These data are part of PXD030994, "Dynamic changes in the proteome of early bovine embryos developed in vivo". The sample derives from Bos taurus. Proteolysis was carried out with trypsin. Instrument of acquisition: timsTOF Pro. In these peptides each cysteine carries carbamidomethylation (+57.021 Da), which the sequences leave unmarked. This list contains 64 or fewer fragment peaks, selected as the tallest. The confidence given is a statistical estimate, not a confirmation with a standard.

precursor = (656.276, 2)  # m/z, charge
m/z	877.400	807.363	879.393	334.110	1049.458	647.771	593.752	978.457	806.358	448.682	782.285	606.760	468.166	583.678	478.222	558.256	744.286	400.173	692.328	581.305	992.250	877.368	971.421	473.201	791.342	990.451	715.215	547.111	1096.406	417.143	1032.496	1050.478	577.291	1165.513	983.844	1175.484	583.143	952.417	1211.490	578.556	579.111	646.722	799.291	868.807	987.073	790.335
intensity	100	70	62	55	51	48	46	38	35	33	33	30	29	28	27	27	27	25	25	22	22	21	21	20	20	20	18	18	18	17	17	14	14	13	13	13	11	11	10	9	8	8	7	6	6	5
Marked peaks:
- y4, 478.222
- y5, 577.291
- y6, 692.328
- y7, 806.358
- y8, 877.400
- y9, 978.457
- b3, 334.110
- b4-H2O, 417.143
- precursor-NH3(2+), 647.771
Peptide: M(ox)DATANDVTSDR (near certain)
Modified residues: oxidation on M1; Formula: C49H82N16O24S; Monoisotopic mass: 1310.5409 Da; Explained intensity: 31%; Bonds covered: 6 of 11; From protein: Protein disulfide-isomerase A4 (PDIA4, Q29RV1); Species: Bos taurus; Observed mass: 1310.537 Da; Stretches of unproven order: M1-A3, T9-R12